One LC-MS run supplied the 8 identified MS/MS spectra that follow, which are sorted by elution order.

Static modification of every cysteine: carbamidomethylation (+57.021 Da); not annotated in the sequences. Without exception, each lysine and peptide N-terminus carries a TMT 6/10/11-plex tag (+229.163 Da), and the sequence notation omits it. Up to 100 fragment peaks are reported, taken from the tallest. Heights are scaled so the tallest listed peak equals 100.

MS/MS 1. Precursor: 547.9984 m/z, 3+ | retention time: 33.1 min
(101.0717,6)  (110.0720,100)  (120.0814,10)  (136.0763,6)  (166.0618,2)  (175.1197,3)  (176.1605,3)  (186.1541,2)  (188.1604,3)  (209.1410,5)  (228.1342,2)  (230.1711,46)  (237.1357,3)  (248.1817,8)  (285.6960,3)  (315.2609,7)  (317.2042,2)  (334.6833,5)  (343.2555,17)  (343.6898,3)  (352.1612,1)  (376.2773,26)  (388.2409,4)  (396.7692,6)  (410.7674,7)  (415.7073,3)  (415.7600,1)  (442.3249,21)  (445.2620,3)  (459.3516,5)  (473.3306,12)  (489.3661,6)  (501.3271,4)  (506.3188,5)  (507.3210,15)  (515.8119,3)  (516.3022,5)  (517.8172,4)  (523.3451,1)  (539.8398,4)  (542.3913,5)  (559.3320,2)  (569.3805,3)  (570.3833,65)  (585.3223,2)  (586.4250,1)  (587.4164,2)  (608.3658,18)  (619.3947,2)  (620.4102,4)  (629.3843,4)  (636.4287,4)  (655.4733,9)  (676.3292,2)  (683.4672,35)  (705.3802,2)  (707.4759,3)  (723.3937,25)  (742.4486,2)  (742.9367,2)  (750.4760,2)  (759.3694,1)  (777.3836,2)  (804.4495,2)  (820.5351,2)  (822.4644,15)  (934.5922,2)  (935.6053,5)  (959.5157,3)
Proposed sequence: LVQIHVDTMK (prob. 99%)
Interpreted peaks: imm Q at 101.0717, imm H at 110.0720, internal HV-CO at 209.1410, internal VQ at 228.1342, intact tag at 230.1711, internal HV at 237.1357, a1 at 315.2609, b1 at 343.2555, internal HVD at 352.1612, y1 at 376.2773, b5^2 at 410.7674, b2 at 442.3249, y2 at 507.3210, b7^2 at 517.8172, a3 at 542.3913, b8-H2O^2 at 559.3320, b3 at 570.3833, y3 at 608.3658, a4 at 655.4733, b4 at 683.4672, y4-H2O at 705.3802, y4 at 723.3937, y5-H2O at 804.4495, b5 at 820.5351, y5 at 822.4644, y6 at 959.5157

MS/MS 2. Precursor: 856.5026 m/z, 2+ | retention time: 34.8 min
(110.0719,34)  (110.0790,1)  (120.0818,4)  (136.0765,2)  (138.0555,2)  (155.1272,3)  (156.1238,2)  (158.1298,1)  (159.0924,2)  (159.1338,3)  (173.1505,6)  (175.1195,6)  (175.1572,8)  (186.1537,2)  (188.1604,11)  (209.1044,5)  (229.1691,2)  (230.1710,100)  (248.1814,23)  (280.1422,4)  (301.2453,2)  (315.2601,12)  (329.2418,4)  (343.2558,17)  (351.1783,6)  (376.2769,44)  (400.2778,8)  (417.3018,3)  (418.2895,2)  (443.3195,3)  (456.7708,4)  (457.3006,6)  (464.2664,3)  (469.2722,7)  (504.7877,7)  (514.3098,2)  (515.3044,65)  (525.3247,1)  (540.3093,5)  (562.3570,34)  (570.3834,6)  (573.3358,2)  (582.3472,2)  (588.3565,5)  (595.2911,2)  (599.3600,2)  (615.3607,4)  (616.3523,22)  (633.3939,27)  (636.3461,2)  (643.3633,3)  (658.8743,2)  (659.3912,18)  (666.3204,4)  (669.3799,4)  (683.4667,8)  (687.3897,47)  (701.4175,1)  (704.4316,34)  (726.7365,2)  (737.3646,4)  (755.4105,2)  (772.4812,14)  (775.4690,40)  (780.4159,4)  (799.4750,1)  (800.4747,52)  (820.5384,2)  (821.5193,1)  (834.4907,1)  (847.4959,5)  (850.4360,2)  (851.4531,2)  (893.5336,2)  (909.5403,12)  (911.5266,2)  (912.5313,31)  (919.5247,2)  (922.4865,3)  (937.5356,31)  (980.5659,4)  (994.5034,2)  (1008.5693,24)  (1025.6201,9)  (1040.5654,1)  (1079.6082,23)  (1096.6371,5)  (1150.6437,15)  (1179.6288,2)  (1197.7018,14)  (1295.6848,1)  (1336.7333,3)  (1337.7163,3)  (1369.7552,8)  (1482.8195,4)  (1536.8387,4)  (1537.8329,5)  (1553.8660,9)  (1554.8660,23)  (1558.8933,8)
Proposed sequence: LGDTALHAAAWK (prob. 99%)
Interpreted peaks: imm H at 110.0719, imm W at 159.0924, internal HA at 209.1044, intact tag at 230.1710, internal HAA at 280.1422, a1 at 315.2601, b1 at 343.2558, internal HAAA at 351.1783, y1 at 376.2769, b2 at 400.2778, y6^2 at 456.7708, b7^2 at 469.2722, b8^2 at 504.7877, b3 at 515.3044, b9^2 at 540.3093, y2 at 562.3570, a4 at 588.3565, y9^2 at 599.3600, b4 at 616.3523, y3 at 633.3939, a5 at 659.3912, b5-H2O at 669.3799, b5 at 687.3897, y4 at 704.4316, a6 at 772.4812, y5 at 775.4690, b6 at 800.4747, parent-H2O^2 at 847.4959, a7 at 909.5403, y6 at 912.5313, b7-H2O at 919.5247, b7 at 937.5356, b8 at 1008.5693, y7 at 1025.6201, b9 at 1079.6082, y8 at 1096.6371, b10 at 1150.6437, y9 at 1197.7018, y10-NH3 at 1295.6848, b11 at 1336.7333, y11 at 1369.7552

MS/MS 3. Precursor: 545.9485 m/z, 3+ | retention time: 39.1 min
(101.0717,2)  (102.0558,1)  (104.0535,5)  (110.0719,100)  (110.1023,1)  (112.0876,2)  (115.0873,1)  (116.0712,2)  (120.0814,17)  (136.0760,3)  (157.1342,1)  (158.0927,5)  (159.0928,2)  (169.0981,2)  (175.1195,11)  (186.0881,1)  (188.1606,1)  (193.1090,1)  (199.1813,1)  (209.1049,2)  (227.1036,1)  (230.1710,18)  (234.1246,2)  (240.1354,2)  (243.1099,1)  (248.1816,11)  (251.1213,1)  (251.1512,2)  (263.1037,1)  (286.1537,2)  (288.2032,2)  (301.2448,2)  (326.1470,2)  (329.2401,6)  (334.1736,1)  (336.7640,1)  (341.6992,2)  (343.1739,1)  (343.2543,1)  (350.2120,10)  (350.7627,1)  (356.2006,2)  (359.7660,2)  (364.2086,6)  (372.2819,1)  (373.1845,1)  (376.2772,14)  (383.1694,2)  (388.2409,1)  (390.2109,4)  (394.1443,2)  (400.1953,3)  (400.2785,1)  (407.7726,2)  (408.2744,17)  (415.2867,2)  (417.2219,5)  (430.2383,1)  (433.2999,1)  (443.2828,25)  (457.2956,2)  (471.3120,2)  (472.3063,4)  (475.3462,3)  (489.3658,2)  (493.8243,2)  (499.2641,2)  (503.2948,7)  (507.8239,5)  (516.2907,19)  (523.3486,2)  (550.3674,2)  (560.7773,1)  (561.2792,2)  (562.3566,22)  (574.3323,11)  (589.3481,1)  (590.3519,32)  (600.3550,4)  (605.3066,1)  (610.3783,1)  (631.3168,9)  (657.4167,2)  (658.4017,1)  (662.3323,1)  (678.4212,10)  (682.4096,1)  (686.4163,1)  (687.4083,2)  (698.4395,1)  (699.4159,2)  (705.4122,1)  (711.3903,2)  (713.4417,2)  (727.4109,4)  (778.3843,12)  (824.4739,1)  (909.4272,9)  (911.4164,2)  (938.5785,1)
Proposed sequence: VNFHMFDVGGQR (prob. 99%)
Interpreted peaks: imm Q at 101.0717, imm M at 104.0535, imm H at 110.0719, imm R-NH3 at 112.0876, imm F at 120.0814, y1-NH3 at 158.0927, y1 at 175.1195, internal GQ at 186.0881, intact tag at 230.1710, internal GGQ at 243.1099, internal FD at 263.1037, y2-NH3 at 286.1537, a1 at 301.2448, b1 at 329.2401, y3-NH3 at 343.1739, b4^2 at 364.2086, internal MFD at 394.1443, y4-NH3 at 400.1953, a2 at 415.2867, y4 at 417.2219, b2 at 443.2828, y5-NH3 at 499.2641, y5 at 516.2907, b7^2 at 560.7773, b7^2 isotope at 561.2792, a3 at 562.3566, b3 at 590.3519, y6 at 631.3168, a4 at 699.4159, b4 at 727.4109, y7 at 778.3843, y8 at 909.4272

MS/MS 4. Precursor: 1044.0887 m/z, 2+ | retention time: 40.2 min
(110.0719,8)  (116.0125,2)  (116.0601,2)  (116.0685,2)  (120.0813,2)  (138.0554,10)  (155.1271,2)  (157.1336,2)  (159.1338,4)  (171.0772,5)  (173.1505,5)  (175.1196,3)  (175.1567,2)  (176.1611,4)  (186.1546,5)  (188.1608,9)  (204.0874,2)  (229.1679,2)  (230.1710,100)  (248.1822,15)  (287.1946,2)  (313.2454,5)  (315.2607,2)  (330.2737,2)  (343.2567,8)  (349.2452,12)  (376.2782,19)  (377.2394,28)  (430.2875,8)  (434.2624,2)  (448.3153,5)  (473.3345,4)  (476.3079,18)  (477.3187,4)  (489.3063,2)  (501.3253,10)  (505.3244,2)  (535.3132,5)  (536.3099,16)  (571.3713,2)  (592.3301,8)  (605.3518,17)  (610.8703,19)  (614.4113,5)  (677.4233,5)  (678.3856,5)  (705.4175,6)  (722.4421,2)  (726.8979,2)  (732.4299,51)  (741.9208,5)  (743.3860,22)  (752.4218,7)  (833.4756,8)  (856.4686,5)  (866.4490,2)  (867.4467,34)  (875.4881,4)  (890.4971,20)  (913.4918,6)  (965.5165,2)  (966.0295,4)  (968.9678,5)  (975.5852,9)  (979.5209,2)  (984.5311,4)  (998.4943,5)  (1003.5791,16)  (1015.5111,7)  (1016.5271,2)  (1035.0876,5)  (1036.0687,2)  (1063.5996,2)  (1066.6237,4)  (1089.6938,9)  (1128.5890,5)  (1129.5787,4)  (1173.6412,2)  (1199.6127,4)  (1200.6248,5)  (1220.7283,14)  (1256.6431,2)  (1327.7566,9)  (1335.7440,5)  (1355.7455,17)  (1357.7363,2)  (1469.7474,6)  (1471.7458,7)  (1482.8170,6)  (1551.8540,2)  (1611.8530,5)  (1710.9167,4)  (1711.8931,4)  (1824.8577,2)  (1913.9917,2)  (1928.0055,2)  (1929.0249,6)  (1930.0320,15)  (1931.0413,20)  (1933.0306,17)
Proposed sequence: FVEFDMKPVCK (prob. 99%)
Interpreted peaks: imm F at 120.0813, intact tag at 230.1710, a1 at 349.2452, y1 at 376.2782, b1 at 377.2394, a2 at 448.3153, b2 at 476.3079, y2 at 536.3099, b3 at 605.3518, y6^2 at 610.8703, b7^2 at 678.3856, b8^2 at 726.8979, y4 at 732.4299, y8^2 at 741.9208, b4 at 752.4218, b5 at 867.4467, b6 at 998.4943, parent-H2O^2 at 1035.0876, y5 at 1089.6938, y6 at 1220.7283, a7 at 1327.7566, y7 at 1335.7440, b7 at 1355.7455, y8 at 1482.8170, b9 at 1551.8540, y9 at 1611.8530, y10 at 1710.9167, b10 at 1711.8931

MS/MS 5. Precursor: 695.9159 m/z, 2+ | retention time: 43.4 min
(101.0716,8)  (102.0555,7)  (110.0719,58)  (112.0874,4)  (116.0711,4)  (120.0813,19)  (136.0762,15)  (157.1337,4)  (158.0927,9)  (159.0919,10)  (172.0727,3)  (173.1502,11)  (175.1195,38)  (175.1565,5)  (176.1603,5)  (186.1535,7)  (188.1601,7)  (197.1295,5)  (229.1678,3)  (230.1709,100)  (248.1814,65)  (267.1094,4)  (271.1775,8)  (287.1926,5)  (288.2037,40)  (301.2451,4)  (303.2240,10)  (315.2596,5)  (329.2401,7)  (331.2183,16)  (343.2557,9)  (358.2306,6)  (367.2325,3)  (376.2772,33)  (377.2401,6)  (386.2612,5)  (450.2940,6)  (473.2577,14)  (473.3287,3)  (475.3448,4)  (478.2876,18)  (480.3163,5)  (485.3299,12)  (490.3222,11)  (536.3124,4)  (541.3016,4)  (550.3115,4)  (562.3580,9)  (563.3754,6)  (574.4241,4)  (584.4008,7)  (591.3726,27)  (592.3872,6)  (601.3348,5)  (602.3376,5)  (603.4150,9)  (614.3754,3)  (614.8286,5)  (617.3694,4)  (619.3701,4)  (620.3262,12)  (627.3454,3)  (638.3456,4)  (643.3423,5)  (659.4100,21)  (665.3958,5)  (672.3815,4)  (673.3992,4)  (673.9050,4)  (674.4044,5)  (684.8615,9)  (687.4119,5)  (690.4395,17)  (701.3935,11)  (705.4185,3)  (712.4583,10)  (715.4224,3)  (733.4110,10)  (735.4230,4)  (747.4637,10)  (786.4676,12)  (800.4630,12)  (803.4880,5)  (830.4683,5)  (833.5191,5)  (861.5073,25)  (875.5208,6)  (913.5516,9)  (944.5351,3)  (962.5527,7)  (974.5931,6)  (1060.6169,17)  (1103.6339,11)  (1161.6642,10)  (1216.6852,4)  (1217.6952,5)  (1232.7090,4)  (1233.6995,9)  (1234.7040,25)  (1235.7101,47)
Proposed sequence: TFLVGNLEIR (prob. 99%)
Interpreted peaks: imm E at 102.0555, imm R-NH3 at 112.0874, imm F at 120.0813, y1-NH3 at 158.0927, y1 at 175.1195, intact tag at 230.1709, y2-NH3 at 271.1775, y2 at 288.2037, a1 at 303.2240, b1 at 331.2183, a2 at 450.2940, b2 at 478.2876, a3 at 563.3754, b3 at 591.3726, y5-NH3 at 627.3454, parent-NH3^2 at 687.4119, b4 at 690.4395, y6 at 701.3935, b5 at 747.4637, y7 at 800.4630, b6 at 861.5073, y8 at 913.5516, b7 at 974.5931, y9 at 1060.6169, b8 at 1103.6339
Probably mixed in: QDFLPWK, 2+, precursor 696.41. Ions: y1 at 376.2772, b2 at 473.2577, y2 at 562.3580, b3 at 620.3262, y3 at 659.4100, b4 at 733.4110, b5 at 830.4683

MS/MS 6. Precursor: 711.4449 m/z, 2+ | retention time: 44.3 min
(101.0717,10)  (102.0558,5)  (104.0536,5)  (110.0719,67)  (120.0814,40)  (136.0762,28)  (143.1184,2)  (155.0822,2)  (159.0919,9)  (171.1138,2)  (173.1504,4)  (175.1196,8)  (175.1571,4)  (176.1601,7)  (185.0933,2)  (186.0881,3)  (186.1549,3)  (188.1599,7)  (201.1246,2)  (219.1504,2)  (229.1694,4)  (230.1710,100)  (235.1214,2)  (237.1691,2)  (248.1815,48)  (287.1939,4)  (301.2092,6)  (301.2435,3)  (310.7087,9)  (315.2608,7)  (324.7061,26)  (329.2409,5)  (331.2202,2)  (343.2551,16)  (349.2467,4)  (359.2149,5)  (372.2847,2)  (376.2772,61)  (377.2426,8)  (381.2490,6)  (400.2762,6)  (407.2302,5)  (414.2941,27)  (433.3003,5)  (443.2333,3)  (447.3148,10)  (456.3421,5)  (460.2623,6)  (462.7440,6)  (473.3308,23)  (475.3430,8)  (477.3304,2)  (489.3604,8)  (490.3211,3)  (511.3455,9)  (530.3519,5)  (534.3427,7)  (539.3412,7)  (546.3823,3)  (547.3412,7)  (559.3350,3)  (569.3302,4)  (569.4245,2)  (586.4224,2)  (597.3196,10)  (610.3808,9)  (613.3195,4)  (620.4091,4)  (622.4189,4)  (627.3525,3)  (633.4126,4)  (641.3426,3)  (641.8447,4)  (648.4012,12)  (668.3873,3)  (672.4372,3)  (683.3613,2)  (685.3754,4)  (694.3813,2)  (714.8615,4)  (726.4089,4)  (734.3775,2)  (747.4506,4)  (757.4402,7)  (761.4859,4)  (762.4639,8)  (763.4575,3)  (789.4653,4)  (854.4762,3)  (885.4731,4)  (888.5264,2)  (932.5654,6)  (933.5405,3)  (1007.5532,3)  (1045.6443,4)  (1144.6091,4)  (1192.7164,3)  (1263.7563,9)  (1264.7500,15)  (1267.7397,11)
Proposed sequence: FLGLEVTGK (prob. 99%)
Interpreted peaks: imm E at 102.0558, imm F at 120.0814, intact tag at 230.1710, a1 at 349.2467, y1 at 376.2772, b1 at 377.2426, y2 at 433.3003, b2 at 490.3211, y3 at 534.3427, b3 at 547.3412, y4 at 633.4126, y5 at 762.4639, b5 at 789.4653, b6 at 888.5264, y7 at 932.5654, y8 at 1045.6443

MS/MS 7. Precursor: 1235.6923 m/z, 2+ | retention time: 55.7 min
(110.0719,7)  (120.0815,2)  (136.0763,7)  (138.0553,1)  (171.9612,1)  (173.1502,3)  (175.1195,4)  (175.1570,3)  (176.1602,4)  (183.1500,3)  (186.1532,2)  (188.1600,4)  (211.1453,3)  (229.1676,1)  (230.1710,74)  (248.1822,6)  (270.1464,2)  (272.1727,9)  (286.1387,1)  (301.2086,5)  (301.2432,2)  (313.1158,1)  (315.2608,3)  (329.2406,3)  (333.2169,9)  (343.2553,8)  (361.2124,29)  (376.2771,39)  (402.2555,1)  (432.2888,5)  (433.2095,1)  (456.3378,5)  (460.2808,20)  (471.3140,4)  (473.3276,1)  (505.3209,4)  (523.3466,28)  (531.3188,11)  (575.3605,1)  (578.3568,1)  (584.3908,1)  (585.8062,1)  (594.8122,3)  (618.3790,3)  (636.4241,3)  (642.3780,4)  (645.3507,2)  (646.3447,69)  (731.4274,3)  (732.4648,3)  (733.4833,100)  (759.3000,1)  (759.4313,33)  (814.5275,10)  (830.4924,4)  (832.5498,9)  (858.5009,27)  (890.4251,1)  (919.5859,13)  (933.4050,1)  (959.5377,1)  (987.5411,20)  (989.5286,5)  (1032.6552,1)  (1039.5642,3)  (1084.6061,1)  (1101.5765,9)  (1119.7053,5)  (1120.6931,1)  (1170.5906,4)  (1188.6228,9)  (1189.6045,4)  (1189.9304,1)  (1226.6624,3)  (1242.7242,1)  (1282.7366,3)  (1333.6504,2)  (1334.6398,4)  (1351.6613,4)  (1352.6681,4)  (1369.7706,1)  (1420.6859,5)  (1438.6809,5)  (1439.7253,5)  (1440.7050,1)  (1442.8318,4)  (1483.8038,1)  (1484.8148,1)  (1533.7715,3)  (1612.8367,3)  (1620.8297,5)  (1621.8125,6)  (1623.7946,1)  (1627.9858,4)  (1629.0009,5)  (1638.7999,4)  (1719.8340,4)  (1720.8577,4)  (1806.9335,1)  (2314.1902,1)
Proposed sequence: MVADLVENSYSISVPIFK (prob. 99%)
Interpreted peaks: imm F at 120.0815, imm Y at 136.0763, internal PI-CO at 183.1500, internal PI at 211.1453, intact tag at 230.1710, internal VAD at 286.1387, a1 at 333.2169, b1 at 361.2124, y1 at 376.2771, a2 at 432.2888, b2 at 460.2808, y2 at 523.3466, b3 at 531.3188, y3 at 636.4241, b4 at 646.3447, y4 at 733.4833, b5 at 759.4313, y5 at 832.5498, b6 at 858.5009, y6 at 919.5859, b7 at 987.5411, y7 at 1032.6552, b8 at 1101.5765, y8 at 1119.7053, b9-H2O at 1170.5906, b9 at 1188.6228, b10-H2O at 1333.6504, b10-NH3 at 1334.6398, b10 at 1351.6613, b10 isotope at 1352.6681, b11-H2O at 1420.6859, b12-H2O at 1533.7715, b13-H2O at 1620.8297, b13-NH3 at 1621.8125, b14-NH3 at 1720.8577

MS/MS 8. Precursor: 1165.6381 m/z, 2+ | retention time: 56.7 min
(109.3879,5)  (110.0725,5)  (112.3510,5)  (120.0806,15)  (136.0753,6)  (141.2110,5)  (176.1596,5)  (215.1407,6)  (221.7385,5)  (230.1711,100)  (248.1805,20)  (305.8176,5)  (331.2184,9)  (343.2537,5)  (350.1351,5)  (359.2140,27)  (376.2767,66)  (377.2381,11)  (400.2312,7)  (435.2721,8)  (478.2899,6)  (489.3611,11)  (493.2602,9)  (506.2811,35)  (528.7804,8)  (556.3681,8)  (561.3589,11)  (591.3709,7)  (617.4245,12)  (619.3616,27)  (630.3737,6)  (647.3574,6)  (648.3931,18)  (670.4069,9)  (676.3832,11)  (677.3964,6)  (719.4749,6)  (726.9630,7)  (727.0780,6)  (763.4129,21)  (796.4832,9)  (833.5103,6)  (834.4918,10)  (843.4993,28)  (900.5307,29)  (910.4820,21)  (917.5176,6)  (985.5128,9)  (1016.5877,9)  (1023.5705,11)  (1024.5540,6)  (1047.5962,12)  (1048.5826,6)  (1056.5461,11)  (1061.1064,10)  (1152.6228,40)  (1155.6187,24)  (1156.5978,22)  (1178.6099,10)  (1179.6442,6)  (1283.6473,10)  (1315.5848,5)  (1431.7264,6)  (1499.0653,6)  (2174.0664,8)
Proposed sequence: EFIGSFLEMFGPEGALK (prob. 99%)
Interpreted peaks: imm F at 120.0806, intact tag at 230.1711, a1 at 331.2184, b1 at 359.2140, y1 at 376.2767, a2 at 478.2899, y2 at 489.3611, b2 at 506.2811, a3 at 591.3709, y4 at 617.4245, b3 at 619.3616, a4 at 648.3931, b4 at 676.3832, b5 at 763.4129, y6 at 843.4993, y7 at 900.5307, b6 at 910.4820, b7 at 1023.5705, y8 at 1047.5962, b8 at 1152.6228, b9 at 1283.6473

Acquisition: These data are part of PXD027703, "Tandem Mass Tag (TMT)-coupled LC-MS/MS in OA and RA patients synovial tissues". The biological material was derived from Homo sapiens. Experimental condition: run type: fraction series; material: synovial tissue; mixed groups: rheumatoid arthritis pools and osteoarthritis pools; extract: high pH reversed-phase peptide fraction. Proteins were proteolysed with trypsin. Setup: Q Exactive, HCD.